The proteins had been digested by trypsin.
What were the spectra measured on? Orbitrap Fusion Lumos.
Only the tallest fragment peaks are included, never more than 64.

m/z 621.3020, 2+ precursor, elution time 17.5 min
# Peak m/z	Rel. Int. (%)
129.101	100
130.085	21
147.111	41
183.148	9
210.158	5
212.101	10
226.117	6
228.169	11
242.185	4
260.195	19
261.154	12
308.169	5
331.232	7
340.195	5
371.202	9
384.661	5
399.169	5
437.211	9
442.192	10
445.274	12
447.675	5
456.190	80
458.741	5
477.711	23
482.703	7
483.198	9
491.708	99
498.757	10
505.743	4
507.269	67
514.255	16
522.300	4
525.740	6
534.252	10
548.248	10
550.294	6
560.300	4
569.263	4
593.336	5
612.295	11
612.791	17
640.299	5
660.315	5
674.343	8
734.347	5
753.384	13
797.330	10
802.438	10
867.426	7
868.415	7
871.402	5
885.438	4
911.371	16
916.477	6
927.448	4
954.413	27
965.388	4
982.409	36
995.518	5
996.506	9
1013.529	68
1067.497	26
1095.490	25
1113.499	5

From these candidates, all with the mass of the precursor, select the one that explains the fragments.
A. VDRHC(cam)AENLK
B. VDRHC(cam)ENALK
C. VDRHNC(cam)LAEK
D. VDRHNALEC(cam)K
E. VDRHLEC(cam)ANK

B
b and y ions that find a matching peak: 10 for A, 16 for B, 7 for C, 7 for D and 8 for E.

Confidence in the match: near certain
Assignments:
* 147.111 = y1 +K
* 260.195 = y2 +L
* 331.232 = y3 +A
* 445.274 = y4 +N
* 734.347 = y6 +C(cam)E
* 871.402 = y7 +H
* 514.255 = y8²⁺ +R
* 371.202 = b3 +VDR
* 797.330 = b6 +HC(cam)E
* 399.169 = b6²⁺
* 911.371 = b7 +N
* 456.190 = b7²⁺
* 982.409 = b8 +A
* 491.708 = b8²⁺
* 1095.490 = b9 +L
* 548.248 = b9²⁺
* 129.101 = y1-H2O
* 130.085 = y1-NH3
* 242.185 = y2-H2O
* 505.743 = y8-NH3²⁺
* 447.675 = b7-NH3²⁺
* 965.388 = b8-NH3
* 482.703 = b8-H2O²⁺
* 483.198 = b8-NH3²⁺
* 954.413 = a8
* 1067.497 = a9
* 612.295 = p-H2O²⁺
* 612.791 = p-NH3²⁺